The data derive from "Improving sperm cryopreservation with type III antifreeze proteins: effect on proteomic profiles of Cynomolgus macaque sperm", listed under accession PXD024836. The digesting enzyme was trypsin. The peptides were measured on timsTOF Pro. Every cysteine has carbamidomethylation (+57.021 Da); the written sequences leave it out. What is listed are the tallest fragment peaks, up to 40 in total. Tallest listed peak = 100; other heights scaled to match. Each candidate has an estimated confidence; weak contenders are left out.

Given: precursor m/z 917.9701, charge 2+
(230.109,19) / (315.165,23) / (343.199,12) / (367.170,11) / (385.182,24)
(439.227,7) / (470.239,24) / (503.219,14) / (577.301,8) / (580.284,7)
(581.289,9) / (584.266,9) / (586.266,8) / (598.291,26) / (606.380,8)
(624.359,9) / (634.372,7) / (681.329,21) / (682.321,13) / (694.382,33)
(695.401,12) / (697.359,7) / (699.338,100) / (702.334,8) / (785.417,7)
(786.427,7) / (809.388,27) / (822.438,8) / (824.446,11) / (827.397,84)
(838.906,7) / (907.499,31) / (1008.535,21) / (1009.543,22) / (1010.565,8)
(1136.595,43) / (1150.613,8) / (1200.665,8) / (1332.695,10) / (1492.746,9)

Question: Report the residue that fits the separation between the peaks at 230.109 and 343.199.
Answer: Gap of 113.090 observed, consistent with residue mass 113.084 for leucine or isoleucine (L/I).

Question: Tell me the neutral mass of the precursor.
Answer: A neutral mass of 1833.926 Da follows from (m/z − 1.00728) × 2.

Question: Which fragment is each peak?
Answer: 230.11 [y2], 343.20 [y3], 503.22 [y4], 827.40 [y7], 315.17 [b3], 598.29 [b5], 699.34 [b6], 1008.54 [b9], 1136.60 [b10], 1332.70 [b12], 1492.75 [b13], 580.28 [b5-H2O], 681.33 [b6-H2O], 682.32 [b6-NH3], 367.17 [internal PWT-H2O], 385.18 [internal PWT], 470.24 [internal PVCL], 694.38 [internal PWTPLV], 1009.54 [b9+i]

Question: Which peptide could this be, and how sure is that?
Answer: NSIPWTPLVQPVCLPN (secure)

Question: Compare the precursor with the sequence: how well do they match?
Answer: Error in ppm: -10.4 (calculated m/z 917.9796).

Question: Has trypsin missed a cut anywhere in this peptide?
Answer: No, none.